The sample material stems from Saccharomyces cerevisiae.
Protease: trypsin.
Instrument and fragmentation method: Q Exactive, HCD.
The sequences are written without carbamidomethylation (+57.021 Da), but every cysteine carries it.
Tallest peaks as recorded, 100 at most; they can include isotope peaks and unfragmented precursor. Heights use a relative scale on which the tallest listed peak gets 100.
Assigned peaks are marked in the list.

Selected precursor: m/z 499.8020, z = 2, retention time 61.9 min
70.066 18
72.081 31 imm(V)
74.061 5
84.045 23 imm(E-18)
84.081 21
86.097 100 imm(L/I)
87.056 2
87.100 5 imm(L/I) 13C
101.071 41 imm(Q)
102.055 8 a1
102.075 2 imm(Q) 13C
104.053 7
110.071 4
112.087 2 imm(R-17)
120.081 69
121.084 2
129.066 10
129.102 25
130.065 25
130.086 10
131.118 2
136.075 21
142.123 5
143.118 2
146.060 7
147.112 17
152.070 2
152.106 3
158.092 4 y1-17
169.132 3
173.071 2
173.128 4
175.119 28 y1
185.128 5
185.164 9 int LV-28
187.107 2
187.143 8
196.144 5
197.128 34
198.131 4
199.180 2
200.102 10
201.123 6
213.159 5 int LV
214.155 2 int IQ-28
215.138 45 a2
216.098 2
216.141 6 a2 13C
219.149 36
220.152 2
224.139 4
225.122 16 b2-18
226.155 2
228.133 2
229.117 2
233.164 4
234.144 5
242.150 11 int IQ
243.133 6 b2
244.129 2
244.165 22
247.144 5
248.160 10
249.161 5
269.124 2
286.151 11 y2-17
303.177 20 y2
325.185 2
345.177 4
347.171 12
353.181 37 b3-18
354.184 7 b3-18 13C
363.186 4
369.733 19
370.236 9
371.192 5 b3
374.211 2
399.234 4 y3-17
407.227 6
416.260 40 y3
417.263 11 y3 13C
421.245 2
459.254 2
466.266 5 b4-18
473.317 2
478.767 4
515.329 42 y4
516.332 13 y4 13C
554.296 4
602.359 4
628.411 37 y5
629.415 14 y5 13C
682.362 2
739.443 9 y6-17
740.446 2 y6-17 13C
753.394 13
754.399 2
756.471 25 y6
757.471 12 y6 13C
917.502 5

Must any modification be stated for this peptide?
No modification to report.

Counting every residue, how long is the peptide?
Residues: 8.

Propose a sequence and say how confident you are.
EIQLVIQR 99%

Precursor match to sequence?
The calculated value is m/z 499.8033, and the resulting error is -2.6 ppm.